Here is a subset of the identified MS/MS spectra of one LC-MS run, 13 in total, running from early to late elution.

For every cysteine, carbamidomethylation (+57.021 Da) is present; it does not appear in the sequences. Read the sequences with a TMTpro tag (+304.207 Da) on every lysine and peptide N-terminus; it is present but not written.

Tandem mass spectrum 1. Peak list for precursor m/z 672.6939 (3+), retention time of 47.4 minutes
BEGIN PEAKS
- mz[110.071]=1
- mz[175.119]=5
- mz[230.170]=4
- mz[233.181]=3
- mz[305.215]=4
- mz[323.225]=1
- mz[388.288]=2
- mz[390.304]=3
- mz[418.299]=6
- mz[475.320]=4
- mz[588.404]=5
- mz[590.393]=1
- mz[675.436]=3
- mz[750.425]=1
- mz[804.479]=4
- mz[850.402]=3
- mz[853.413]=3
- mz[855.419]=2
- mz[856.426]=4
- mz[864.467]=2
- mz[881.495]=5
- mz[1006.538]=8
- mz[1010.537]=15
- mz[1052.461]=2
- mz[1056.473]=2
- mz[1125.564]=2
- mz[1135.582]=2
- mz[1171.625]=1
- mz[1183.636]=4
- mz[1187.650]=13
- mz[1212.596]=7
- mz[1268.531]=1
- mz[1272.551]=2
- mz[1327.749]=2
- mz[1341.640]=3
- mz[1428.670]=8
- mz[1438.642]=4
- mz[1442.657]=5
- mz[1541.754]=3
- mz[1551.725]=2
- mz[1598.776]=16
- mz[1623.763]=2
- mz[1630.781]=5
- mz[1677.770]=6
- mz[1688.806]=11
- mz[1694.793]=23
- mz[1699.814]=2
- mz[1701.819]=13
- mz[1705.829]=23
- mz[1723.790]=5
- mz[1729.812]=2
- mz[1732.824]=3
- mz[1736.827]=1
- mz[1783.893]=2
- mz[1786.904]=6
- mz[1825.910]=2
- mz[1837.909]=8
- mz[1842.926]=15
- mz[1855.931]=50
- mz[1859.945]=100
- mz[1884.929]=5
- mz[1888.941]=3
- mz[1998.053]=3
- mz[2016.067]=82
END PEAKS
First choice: LGLSESDENCKR (near certain)
Fragment annotation: y1+ = 175.119; cleaved tag = 305.215; a1+ = 390.304; b1+ = 418.299; b2+ = 475.320; b3+ = 588.404; y2-NH3+ = 590.393; b4+ = 675.436; y3-NH3+ = 750.425; b5+ = 804.479; y4-NH3+ = 864.467; y4+ = 881.495; b7+ = 1006.538; y5+ = 1010.537; y6+ = 1125.564; b8+ = 1135.582; y7+ = 1212.596; y8+ = 1341.640; y9+ = 1428.670; y10+ = 1541.754; y11+ = 1598.776; prec+ = 2016.067

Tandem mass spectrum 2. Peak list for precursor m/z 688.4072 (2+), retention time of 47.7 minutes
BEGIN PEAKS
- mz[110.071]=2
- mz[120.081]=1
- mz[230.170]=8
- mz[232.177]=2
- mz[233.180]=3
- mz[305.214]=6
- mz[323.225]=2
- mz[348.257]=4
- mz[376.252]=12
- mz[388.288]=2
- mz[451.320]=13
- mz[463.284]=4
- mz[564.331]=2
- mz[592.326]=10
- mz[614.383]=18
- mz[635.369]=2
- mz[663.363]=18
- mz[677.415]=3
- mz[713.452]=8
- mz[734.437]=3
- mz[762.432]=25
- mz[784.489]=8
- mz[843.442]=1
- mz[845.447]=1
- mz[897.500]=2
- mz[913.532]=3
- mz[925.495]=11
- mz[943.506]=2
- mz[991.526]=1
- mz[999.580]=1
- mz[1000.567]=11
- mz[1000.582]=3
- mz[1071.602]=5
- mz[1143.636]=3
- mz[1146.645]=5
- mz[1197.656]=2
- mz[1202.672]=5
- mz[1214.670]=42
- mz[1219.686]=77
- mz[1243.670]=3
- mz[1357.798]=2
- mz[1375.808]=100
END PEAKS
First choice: ASEAVYK (near certain)
Fragment annotation: cleaved tag = 305.214; a1+ = 348.257; b1+ = 376.252; y1+ = 451.320; b2+ = 463.284; a3+ = 564.331; b3+ = 592.326; y2+ = 614.383; a4+ = 635.369; b4+ = 663.363; y3+ = 713.452; a5+ = 734.437; b5+ = 762.432; y4+ = 784.489; a6+ = 897.500; y5+ = 913.532; b6+ = 925.495; y6+ = 1000.567; prec+ = 1375.808

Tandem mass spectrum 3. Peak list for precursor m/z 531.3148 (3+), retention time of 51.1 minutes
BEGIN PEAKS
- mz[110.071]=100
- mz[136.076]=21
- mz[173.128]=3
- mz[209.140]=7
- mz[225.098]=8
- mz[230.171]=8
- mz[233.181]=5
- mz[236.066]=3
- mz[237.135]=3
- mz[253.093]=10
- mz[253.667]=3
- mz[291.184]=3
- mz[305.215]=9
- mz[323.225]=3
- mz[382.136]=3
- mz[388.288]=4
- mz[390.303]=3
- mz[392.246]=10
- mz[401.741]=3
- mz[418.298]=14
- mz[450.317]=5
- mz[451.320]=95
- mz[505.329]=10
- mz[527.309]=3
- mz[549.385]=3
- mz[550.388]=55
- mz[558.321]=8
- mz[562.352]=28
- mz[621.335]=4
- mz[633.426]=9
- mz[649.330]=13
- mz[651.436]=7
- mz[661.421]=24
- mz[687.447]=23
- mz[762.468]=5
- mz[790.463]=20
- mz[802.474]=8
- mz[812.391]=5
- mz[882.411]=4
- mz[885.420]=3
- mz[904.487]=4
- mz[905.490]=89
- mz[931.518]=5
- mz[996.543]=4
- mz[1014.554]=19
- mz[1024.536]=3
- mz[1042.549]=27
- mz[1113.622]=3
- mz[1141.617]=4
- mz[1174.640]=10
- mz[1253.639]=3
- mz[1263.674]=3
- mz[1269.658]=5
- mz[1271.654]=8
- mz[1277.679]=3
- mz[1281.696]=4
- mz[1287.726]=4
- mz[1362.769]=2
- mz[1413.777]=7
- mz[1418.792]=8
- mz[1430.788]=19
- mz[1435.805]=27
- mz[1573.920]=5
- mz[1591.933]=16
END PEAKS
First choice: LSGVEDHVK (near certain)
Fragment annotation: immonium H = 110.071; internal HV-CO = 209.140; internal DH-CO = 225.098; internal HV = 237.135; internal DH = 253.093; cleaved tag = 305.215; internal EDH = 382.136; a1+ = 390.303; y4++ = 401.741; b1+ = 418.298; y1+ = 451.320; b2+ = 505.329; y2+ = 550.388; b3+ = 562.352; a4+ = 633.426; b4+ = 661.421; y3+ = 687.447; a5+ = 762.468; b5+ = 790.463; y4+ = 802.474; b6+ = 905.490; y5+ = 931.518; a7+ = 1014.554; b7-H2O+ = 1024.536; b7+ = 1042.549; a8+ = 1113.622; b8+ = 1141.617; y8+ = 1174.640; prec+ = 1591.933

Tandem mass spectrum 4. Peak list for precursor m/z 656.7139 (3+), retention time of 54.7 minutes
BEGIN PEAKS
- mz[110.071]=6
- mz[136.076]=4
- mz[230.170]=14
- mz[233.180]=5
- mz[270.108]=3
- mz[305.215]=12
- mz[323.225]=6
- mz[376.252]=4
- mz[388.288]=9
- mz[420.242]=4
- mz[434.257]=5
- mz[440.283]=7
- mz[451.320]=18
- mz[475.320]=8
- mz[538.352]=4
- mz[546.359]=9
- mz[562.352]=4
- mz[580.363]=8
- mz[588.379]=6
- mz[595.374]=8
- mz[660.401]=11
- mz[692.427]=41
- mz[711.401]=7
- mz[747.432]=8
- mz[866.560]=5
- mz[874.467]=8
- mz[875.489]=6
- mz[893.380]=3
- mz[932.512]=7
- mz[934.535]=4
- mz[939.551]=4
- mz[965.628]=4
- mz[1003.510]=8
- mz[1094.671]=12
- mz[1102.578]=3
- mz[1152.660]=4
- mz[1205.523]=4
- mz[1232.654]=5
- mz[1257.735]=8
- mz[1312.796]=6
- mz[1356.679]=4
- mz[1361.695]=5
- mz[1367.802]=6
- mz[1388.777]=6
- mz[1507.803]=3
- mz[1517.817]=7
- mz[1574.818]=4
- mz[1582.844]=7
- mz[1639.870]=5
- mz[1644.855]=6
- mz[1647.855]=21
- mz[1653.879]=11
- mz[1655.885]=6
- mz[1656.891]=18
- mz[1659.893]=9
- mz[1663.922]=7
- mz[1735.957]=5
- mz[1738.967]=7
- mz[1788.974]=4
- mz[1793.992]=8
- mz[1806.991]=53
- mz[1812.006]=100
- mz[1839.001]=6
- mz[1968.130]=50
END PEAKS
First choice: EKVEYMEK (near certain)
Fragment annotation: immonium Y = 136.076; cleaved tag = 305.215; b1+ = 434.257; y1+ = 451.320; y2-H2O+ = 562.352; y2+ = 580.363; y3+ = 711.401; b2+ = 866.560; y4+ = 874.467; b3+ = 965.628; y5+ = 1003.510; b4+ = 1094.671; y6+ = 1102.578; b5+ = 1257.735; b6+ = 1388.777; b7+ = 1517.817; prec+ = 1968.130

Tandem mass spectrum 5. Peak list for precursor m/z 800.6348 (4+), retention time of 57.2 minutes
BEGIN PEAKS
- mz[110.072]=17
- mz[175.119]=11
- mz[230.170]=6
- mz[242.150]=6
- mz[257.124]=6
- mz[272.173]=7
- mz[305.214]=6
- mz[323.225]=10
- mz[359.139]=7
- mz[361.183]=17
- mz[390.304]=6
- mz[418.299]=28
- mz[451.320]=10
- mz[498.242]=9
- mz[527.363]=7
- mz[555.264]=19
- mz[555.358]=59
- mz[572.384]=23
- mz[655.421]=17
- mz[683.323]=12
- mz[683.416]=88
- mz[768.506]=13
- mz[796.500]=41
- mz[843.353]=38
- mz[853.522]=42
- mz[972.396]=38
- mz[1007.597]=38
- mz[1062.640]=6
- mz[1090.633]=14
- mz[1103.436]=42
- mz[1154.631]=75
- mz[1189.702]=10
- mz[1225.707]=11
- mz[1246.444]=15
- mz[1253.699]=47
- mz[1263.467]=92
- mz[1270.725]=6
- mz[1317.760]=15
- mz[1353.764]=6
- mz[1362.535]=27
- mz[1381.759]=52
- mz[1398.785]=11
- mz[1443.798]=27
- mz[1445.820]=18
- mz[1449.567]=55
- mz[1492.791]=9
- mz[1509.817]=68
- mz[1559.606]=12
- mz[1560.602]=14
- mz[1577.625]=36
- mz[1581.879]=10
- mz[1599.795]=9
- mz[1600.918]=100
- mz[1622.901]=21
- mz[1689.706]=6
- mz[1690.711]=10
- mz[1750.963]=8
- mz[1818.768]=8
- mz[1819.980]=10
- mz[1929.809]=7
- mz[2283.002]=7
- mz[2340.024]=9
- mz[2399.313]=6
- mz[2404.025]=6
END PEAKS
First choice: IHQIGPGM(ox)VQQIQSVCMECQGHGER (near certain)
Fragment annotation: immonium H = 110.072; y1+ = 175.119; internal QI = 242.150; internal QQ = 257.124; cleaved tag = 305.214; internal GPGM(ox) = 359.139; y3+ = 361.183; a1+ = 390.304; b1+ = 418.299; y4+ = 498.242; a2+ = 527.363; y5+ = 555.264; b2+ = 555.358; a3+ = 655.421; y6+ = 683.323; b3+ = 683.416; a4+ = 768.506; b4+ = 796.500; y7+ = 843.353; b5+ = 853.522; y8+ = 972.396; b7+ = 1007.597; b8-CH4SO+ = 1090.633; y9+ = 1103.436; b8+ = 1154.631; b9-CH4SO+ = 1189.702; a9+ = 1225.707; y10-NH3+ = 1246.444; b9+ = 1253.699; y10+ = 1263.467; b10-CH4SO+ = 1317.760; a10+ = 1353.764; y11+ = 1362.535; b10+ = 1381.759; b11-CH4SO+ = 1445.820; y12+ = 1449.567; b11-NH3+ = 1492.791; b11+ = 1509.817; y13-H2O+ = 1559.606; y13-NH3+ = 1560.602; y13+ = 1577.625; b12+ = 1622.901; y14+ = 1690.711; b13+ = 1750.963; y15+ = 1818.768; b14-H2O+ = 1819.980; y16-NH3+ = 1929.809; y20-CH4SO+ = 2283.002; y21-CH4SO+ = 2340.024; y21+ = 2404.025

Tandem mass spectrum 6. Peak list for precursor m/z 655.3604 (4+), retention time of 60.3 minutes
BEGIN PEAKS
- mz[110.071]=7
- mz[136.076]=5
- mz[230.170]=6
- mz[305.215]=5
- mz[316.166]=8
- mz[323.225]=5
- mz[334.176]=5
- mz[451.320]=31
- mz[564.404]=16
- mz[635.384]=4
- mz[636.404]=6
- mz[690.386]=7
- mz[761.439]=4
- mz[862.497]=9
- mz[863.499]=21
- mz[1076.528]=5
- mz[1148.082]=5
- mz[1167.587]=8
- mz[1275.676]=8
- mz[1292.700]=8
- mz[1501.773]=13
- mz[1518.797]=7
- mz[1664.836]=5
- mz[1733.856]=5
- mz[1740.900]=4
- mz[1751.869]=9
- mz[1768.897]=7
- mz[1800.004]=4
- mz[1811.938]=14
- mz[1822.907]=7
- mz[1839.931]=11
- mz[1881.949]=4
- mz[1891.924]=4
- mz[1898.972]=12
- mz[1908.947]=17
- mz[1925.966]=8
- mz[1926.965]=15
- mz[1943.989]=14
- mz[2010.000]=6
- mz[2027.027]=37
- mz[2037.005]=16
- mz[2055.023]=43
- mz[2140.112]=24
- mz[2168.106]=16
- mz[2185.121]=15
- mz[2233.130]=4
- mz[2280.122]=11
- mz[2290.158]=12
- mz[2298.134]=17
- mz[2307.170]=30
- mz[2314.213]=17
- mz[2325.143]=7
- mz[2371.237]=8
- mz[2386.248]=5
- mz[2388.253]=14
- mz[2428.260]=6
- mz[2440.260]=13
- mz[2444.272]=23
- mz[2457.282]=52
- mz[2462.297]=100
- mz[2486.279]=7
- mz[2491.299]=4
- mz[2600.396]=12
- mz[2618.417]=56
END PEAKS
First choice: NRDELGFRPEYSASQLK (near certain)
Fragment annotation: immonium Y = 136.076; cleaved tag = 305.215; y1+ = 451.320; y2+ = 564.404; b3+ = 690.386; b8-NH3+ = 1275.676; b8+ = 1292.700; b10-NH3+ = 1501.773; b10+ = 1518.797; b11-NH3+ = 1664.836; a12+ = 1740.900; b12-NH3+ = 1751.869; b12+ = 1768.897; y13+ = 1800.004; a13+ = 1811.938; b13-NH3+ = 1822.907; b13+ = 1839.931; a14+ = 1898.972; b14-H2O+ = 1908.947; b14+ = 1926.965; y15-NH3+ = 2027.027; b15-H2O+ = 2037.005; b15+ = 2055.023; a16+ = 2140.112; b16+ = 2168.106; prec+ = 2618.417

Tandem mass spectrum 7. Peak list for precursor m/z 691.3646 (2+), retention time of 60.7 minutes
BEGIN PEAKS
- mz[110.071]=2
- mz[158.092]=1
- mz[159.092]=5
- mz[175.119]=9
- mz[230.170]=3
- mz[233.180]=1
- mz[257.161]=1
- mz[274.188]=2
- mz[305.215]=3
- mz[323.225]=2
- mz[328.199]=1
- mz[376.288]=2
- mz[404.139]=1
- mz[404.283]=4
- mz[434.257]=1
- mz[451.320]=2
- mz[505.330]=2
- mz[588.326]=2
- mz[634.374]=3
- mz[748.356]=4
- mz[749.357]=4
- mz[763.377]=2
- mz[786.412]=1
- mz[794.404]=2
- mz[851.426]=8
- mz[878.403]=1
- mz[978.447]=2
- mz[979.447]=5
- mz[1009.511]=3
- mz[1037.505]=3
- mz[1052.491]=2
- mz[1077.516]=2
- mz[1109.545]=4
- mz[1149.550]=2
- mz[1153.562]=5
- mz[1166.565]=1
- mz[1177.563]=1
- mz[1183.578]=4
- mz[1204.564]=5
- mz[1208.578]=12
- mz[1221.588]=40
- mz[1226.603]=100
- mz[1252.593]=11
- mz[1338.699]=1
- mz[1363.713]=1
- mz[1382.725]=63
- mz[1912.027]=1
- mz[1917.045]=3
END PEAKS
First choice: VTECGWAVR (near certain)
Fragment annotation: y1-NH3+ = 158.092; immonium W = 159.092; y1+ = 175.119; y2-NH3+ = 257.161; y2+ = 274.188; cleaved tag = 305.215; y3-NH3+ = 328.199; a1+ = 376.288; b1+ = 404.283; b2+ = 505.330; y5+ = 588.326; b3+ = 634.374; y6+ = 748.356; b4+ = 794.404; b5+ = 851.426; y8+ = 978.447; a6+ = 1009.511; b6+ = 1037.505

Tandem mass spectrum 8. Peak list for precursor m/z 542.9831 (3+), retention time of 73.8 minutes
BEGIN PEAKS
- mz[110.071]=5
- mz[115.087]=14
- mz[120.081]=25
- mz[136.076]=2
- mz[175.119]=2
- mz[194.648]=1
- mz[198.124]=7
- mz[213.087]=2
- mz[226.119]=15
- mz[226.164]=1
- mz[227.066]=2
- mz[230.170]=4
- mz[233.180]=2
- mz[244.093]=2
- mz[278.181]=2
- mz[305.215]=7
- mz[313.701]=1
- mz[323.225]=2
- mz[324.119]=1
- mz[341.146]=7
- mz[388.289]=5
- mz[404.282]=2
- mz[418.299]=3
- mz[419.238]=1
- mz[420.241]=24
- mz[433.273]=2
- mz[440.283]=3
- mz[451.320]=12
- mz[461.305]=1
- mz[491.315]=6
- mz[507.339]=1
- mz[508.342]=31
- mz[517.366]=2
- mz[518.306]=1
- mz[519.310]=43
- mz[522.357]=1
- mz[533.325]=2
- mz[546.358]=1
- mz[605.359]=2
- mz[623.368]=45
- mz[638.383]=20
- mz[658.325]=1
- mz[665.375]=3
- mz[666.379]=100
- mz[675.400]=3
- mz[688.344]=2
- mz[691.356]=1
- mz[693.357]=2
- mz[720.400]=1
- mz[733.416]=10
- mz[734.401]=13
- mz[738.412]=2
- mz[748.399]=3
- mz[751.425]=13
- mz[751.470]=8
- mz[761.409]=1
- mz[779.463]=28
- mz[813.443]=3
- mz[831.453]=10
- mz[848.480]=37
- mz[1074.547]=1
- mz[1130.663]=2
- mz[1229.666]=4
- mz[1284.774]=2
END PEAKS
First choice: DVFIPQDGK (near certain)
Fragment annotation: immonium F = 120.081; internal PQ-CO = 198.124; internal PQ = 226.119; y1++ = 226.164; internal QD = 244.093; cleaved tag = 305.215; internal PQD = 341.146; b1+ = 420.241; y1+ = 451.320; a2+ = 491.315; y2+ = 508.342; b2+ = 519.310; y3-H2O+ = 605.359; y3+ = 623.368; a3+ = 638.383; b3+ = 666.379; y4-H2O+ = 733.416; y4-NH3+ = 734.401; y4+ = 751.425; a4+ = 751.470; b4+ = 779.463; y5-NH3+ = 831.453; y5+ = 848.480

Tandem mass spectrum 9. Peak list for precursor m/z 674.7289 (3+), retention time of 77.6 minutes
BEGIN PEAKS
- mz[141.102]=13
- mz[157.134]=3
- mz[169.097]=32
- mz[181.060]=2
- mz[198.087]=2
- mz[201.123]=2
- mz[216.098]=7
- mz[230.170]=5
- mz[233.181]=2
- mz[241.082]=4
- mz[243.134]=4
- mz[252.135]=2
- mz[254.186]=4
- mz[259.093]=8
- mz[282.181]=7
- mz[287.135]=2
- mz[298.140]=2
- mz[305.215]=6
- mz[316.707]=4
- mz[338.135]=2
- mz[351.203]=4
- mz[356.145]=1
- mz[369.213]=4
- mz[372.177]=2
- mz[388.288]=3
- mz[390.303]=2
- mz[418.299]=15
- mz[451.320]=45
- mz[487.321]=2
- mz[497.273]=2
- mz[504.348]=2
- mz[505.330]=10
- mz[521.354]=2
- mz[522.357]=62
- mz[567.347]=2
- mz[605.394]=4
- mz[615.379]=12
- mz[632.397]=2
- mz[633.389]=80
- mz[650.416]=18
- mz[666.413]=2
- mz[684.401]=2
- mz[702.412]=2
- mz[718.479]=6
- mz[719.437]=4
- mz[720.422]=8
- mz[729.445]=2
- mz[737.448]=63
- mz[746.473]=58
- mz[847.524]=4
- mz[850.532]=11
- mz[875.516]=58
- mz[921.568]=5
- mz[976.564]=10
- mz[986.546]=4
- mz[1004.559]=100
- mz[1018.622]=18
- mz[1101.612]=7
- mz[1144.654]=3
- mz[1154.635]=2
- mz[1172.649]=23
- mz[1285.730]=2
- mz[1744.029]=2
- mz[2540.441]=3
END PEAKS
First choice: LSQIEEPAISQAK (near certain)
Fragment annotation: internal PA-CO = 141.102; internal PA = 169.097; internal SQ-H2O = 198.087; internal IS = 201.123; internal SQ = 216.098; internal EE-H2O = 241.082; internal IE = 243.134; internal EE = 259.093; internal PAI = 282.181; internal SQA = 287.135; internal EPA = 298.140; cleaved tag = 305.215; internal EEP-H2O = 338.135; internal EEP = 356.145; internal PAIS = 369.213; internal IEE = 372.177; a1+ = 390.303; b1+ = 418.299; y1+ = 451.320; b2-H2O+ = 487.321; internal PAISQ = 497.273; y2-H2O+ = 504.348; b2+ = 505.330; y2+ = 522.357; a3+ = 605.394; b3-H2O+ = 615.379; b3+ = 633.389; y3+ = 650.416; a4+ = 718.479; y4-H2O+ = 719.437; y4-NH3+ = 720.422; b4-NH3+ = 729.445; y4+ = 737.448; b4+ = 746.473; a5+ = 847.524; y5+ = 850.532; b5+ = 875.516; y6+ = 921.568; a6+ = 976.564; b6-H2O+ = 986.546; b6+ = 1004.559; y7+ = 1018.622; b7+ = 1101.612; a8+ = 1144.654; b8-H2O+ = 1154.635; b8+ = 1172.649; b9+ = 1285.730

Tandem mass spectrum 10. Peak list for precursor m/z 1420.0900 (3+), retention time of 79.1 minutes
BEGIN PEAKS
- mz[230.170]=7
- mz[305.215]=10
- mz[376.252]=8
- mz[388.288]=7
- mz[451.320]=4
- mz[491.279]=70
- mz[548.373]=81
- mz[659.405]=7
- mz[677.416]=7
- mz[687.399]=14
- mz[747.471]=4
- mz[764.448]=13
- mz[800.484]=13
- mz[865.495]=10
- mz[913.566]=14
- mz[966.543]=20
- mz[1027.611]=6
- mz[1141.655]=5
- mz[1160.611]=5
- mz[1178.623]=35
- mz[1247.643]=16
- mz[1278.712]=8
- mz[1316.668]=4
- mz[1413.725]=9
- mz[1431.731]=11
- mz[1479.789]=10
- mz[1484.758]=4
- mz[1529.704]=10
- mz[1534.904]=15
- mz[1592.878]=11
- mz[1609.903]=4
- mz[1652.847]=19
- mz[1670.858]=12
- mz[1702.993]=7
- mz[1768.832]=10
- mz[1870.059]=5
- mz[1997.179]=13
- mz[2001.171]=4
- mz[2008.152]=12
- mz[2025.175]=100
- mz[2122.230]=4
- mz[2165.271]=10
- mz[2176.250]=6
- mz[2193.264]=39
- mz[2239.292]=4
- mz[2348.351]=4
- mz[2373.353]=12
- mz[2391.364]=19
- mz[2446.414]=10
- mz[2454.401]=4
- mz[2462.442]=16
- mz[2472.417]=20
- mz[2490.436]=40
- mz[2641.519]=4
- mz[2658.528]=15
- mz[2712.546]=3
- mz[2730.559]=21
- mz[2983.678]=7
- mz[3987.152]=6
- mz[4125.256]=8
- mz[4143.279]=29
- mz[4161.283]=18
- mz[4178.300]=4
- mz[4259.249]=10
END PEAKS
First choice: ADPVLLNNHSNLKPAPTVPAAPSS(ph)PDTTSEPK (very likely)
Fragment annotation: cleaved tag = 305.215; b1+ = 376.252; y1+ = 451.320; b2+ = 491.279; y2+ = 548.373; y3-H2O+ = 659.405; y3+ = 677.416; b4+ = 687.399; internal SNLK = 747.471; y4+ = 764.448; b5+ = 800.484; y5+ = 865.495; b6+ = 913.566; y6+ = 966.543; b7+ = 1027.611; b8+ = 1141.655; y8-H2O+ = 1160.611; y8+ = 1178.623; y9-H3PO4+ = 1247.643; b9+ = 1278.712; y11-H3PO4+ = 1431.731; b11+ = 1479.789; y11+ = 1529.704; b12+ = 1592.878; y14-H3PO4+ = 1670.858; y14+ = 1768.832; a13+ = 1997.179; b13-NH3+ = 2008.152; b13+ = 2025.175; b14+ = 2122.230; a15+ = 2165.271; b15-NH3+ = 2176.250; b15+ = 2193.264; b17-H2O+ = 2373.353; b17+ = 2391.364; a18+ = 2462.442; b18-H2O+ = 2472.417; b18+ = 2490.436; b20-NH3+ = 2641.519; b20+ = 2658.528; b21-NH3+ = 2712.546

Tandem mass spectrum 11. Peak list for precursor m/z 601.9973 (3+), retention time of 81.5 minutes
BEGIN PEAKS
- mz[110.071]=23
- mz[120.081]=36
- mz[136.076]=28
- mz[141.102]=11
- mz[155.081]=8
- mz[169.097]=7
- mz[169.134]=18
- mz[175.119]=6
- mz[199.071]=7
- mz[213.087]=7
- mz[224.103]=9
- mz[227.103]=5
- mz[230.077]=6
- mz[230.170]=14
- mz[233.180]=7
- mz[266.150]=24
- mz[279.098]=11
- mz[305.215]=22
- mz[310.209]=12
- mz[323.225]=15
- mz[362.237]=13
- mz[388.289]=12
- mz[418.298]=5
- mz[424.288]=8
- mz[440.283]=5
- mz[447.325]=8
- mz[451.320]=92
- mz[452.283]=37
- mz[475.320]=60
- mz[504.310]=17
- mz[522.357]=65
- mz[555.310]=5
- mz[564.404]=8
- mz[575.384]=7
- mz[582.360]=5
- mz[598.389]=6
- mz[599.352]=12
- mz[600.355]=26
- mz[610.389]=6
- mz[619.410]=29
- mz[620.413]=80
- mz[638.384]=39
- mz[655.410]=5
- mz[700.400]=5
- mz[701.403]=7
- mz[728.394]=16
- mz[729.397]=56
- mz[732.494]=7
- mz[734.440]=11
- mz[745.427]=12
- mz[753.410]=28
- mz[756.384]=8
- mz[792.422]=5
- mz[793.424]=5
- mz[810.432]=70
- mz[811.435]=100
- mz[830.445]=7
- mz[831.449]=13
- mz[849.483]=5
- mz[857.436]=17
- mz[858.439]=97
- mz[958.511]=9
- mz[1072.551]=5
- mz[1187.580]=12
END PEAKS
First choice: FFEEVNDPAK (near certain)
Fragment annotation: immonium F = 120.081; cleaved tag = 305.215; y3++ = 310.209; a1+ = 424.288; y1+ = 451.320; b1+ = 452.283; y2+ = 522.357; b2+ = 599.352; y3+ = 619.410; a3+ = 700.400; b3+ = 728.394; y4+ = 734.440; y5-NH3+ = 831.449; b4+ = 857.436

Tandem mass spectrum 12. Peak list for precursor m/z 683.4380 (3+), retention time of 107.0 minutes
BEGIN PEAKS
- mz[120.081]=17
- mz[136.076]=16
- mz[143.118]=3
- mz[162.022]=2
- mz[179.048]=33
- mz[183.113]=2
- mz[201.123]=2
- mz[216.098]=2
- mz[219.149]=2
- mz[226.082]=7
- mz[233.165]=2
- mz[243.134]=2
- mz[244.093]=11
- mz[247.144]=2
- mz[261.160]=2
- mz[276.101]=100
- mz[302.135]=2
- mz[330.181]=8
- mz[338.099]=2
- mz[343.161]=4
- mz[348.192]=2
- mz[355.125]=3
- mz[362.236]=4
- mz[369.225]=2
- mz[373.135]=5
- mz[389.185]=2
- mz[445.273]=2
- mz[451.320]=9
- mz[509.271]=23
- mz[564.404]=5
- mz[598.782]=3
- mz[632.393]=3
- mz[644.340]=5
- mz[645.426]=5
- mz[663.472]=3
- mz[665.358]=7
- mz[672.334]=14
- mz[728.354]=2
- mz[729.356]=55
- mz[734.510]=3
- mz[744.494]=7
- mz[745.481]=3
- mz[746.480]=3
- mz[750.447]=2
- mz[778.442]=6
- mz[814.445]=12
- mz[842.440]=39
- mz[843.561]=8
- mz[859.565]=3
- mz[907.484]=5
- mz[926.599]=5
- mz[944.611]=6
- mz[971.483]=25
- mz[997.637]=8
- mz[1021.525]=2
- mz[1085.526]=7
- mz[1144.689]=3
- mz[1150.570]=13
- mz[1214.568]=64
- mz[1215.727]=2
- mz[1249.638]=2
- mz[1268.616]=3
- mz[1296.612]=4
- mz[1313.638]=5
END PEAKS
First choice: IVQVVTAEAVAVLK (very likely)
Fragment annotation: y1+ = 451.320; y2+ = 564.404; b3+ = 645.426; y3+ = 663.472; y4+ = 734.510; b4+ = 744.494; b5+ = 843.561; b6-H2O+ = 926.599; b6+ = 944.611; b7-H2O+ = 997.637; b8+ = 1144.689; b9+ = 1215.727

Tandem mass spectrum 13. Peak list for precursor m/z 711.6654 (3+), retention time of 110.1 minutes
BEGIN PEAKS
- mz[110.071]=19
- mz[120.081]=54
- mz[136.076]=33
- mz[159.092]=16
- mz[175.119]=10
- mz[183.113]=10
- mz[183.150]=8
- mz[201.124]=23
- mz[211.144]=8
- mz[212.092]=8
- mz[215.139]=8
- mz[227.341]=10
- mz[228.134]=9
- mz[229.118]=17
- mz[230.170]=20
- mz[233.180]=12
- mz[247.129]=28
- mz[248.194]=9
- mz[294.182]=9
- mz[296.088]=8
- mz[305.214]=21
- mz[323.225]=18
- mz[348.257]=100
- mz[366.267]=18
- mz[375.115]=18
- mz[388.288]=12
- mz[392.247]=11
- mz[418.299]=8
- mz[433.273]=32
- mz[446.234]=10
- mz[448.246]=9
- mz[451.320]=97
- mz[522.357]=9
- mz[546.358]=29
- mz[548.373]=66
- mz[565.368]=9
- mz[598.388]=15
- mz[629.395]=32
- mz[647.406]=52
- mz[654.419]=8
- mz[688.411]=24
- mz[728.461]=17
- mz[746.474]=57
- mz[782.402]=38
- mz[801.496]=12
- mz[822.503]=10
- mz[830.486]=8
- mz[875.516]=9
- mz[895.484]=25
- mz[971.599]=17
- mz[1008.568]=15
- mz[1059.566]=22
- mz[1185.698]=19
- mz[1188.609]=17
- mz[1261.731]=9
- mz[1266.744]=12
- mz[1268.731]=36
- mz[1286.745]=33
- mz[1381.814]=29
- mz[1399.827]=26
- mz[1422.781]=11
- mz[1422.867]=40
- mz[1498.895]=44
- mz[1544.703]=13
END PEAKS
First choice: QLTVES(ph)DESGDDLLDI (very likely)
Fragment annotation: y2-H2O+ = 229.118; y2+ = 247.129; cleaved tag = 305.214; internal SGDD = 375.115; b1+ = 433.273; b2+ = 546.358; b3-H2O+ = 629.395; b3+ = 647.406; b4-H2O+ = 728.461; b4+ = 746.474; b5+ = 875.516; b7-H3PO4+ = 1059.566; b8-H3PO4+ = 1188.609

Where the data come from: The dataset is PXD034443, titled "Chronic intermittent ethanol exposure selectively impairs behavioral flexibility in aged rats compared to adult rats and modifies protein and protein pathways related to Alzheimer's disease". Sample from Rattus norvegicus. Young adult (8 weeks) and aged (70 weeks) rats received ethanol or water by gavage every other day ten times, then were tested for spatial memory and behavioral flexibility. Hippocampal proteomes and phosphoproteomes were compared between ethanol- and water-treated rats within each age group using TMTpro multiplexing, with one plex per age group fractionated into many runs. Sample conditions: material: hippocampus; time: young adult (8 weeks old at start); tmt mix: ethanol gavage and water gavage rats; fraction: 1. Digestion was done with trypsin. The instrument was Q Exactive HF.